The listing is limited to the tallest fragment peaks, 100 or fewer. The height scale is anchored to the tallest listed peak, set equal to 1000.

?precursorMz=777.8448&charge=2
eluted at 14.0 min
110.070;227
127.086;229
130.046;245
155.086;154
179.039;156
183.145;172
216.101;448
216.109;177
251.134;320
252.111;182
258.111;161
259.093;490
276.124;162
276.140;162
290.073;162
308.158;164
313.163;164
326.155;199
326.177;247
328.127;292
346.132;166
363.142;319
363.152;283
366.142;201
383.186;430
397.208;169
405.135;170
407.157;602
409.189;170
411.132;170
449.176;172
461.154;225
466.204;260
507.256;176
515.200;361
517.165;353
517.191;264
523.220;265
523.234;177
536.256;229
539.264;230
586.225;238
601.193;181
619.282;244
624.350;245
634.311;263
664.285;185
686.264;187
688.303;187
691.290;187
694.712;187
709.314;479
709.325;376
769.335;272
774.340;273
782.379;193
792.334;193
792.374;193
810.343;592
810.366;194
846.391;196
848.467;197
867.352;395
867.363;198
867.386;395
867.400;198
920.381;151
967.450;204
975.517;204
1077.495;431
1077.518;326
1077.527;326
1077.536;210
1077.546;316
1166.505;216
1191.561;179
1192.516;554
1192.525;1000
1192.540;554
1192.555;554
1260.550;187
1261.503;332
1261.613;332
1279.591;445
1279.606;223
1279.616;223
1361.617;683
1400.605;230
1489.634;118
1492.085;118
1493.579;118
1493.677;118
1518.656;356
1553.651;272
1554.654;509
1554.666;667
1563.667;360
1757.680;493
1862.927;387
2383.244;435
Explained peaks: 110.070 is imm. H | 127.086 is a2 | 258.111 is y2-H2O | 259.093 is y2-NH3 | 276.124 is y2 | 363.152 is y3 | 461.154 is y4-NH3 | 466.204 is b5 | 523.220 is b6 | 539.264 is b11++ | 688.303 is y6 | 691.290 is b7-H2O | 709.314 is b7 | 769.335 is precursor-NH3++ | 792.334 is b8-H2O | 810.343 is b8 | 846.391 is y8 | 867.363 is b9 | 1077.518 is b11 | 1192.540 is b12 | 1279.591 is b13 | 1400.605 is y13
Peptide matches: {"GPSSHGWTGPLDSQE": 0.99}
Elemental formula: C66H95N19O25 | Monoisotopic mass: 1553.6746 Da | Explained intensity: 23% | Cleavages seen: 9 of 14 | Protein match: Proline-rich transmembrane protein 3 (PRRT3, Q5FWE3) | Species: Homo sapiens | Order not shown by the fragments: G1-P2, S3-H5, P10-L11, Q14-E15

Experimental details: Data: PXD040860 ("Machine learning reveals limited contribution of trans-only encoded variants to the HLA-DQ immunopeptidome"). This one is from Homo sapiens. HLA-DQ affinity purification with SPVL3 antibody from cell pellets, acid elution, offline C18 RP-HPLC fractionation at pH 2 (2-min fractions), with iRT peptides added; nanoLC C18 gradient, TripleTOF 5600, positive mode IDA with CID. Conditions of this sample: run type: fraction series; strain: IHW09004; material: HLA-homozygous B lymphoblastoid cells; medium: RPMI with 15% fetal bovine serum and sodium pyruvate; extract: HLA-DQ-bound peptides (SPVL3 antibody affinity eluate); fraction: RP-HPLC fraction 19. Data were acquired on peptides that had not been treated with a protease. Acquired on TripleTOF 5600.